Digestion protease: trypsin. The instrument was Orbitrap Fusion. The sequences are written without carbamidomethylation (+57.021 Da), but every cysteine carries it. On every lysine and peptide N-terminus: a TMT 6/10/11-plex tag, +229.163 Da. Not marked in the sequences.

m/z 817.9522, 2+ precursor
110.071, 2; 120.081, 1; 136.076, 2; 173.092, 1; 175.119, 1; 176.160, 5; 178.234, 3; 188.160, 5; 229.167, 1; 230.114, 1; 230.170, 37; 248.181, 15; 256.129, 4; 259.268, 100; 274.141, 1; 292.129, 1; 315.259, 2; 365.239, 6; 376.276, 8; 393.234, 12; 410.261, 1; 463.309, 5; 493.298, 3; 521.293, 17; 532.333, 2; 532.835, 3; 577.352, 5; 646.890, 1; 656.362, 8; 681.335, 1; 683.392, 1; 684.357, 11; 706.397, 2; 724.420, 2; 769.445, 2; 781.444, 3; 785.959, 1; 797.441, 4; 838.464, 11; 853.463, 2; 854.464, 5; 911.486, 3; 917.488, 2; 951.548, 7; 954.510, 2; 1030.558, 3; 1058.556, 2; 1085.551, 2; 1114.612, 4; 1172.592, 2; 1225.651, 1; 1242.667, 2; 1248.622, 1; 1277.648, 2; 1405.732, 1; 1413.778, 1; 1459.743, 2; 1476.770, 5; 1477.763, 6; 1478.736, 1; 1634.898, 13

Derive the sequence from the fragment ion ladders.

Precursor at m/z 817.9522 and 2+, hence neutral mass 1633.890 Da.

The y series goes from the C-terminus, and its starting value is water plus a proton (19.018):
y1 376.276: +357.258 = K(+229.16)
y2 463.309: +87.033 = S
y3 577.352: +114.043 = N
y4 724.420: +147.068 = F
y5 781.444: +57.024 = G
y6 838.464: +57.020 = G
y7 951.548: +113.084 = L/I
y8 1114.612: +163.064 = Y
y9 1242.667: +128.055 = Q
From the last y ion to the intact peptide (MH+): 392.23 = Y with the terminal +229.16

b fragments, read from the N-terminus, starting with one proton (1.007):
b1 393.234: +392.227 = Y with the terminal +229.16
b2 521.293: +128.059 = Q
b3 684.357: +163.064 = Y
b4 797.441: +113.084 = L/I
b5 854.464: +57.023 = G
b6 911.486: +57.022 = G
b7 1058.556: +147.070 = F
b8 1172.592: +114.036 = N
(MH+ - H2O) less the final b ion: 444.29 = a gap (could be K(+229.16) + S, in either order)

The match is YQYLGGFNSK (calculated mass 1633.887 Da). Note that the steps do not separate L from I.

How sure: near certain, 99%
Ions assigned:
- y1+, 376.28
- y2+, 463.31
- y3+, 577.35
- y4+, 724.42
- y5+, 781.44
- y6+, 838.46
- y7+, 951.55
- y8+, 1114.61
- y9+, 1242.67
- b1+, 393.23
- b2+, 521.29
- b3+, 684.36
- b4+, 797.44
- b5+, 854.46
- b6+, 911.49
- b7+, 1058.56
- b8+, 1172.59
- y9-NH3+, 1225.65
- a1+, 365.24
- a2+, 493.30
- a3+, 656.36
- a4+, 769.45
- a7+, 1030.56
- precursor+, 1634.90
- F immonium, 120.08
- Y immonium, 136.08
- cleaved tag, 230.17